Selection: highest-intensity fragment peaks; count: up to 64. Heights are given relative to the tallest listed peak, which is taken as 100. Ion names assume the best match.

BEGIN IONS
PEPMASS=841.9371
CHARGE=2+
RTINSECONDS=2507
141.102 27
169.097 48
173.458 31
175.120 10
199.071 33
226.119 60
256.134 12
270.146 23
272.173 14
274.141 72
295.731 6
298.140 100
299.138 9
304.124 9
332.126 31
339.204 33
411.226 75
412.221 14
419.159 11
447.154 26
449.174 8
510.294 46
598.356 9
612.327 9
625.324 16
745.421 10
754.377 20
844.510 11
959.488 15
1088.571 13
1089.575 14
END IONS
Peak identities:
274.141  y_3 +PAS
612.327  y_6 +PQI
199.071  b_2 +[Delta:H(2)C(2)]-DG
298.140  b_3 +V
411.226  b_4 +L
510.294  b_5 +V
625.324  b_6 +D
270.146  a_3
141.102  internal PA-CO
169.097  internal PA
226.119  internal PQ
339.204  internal LPQ
Possible peptides:
  [Delta:H(2)C(2)]-DGVLVDEFGLPQIPAS: 0.40
Precursor neutral mass: 1681.860 Da

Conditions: Species: Mus musculus. The sample: material: cerebral cortex; treatment: naive (no nerve injury); fraction: 5. The proteins had been digested by trypsin. The instrument in this experiment was Orbitrap Fusion; ions were fragmented by HCD.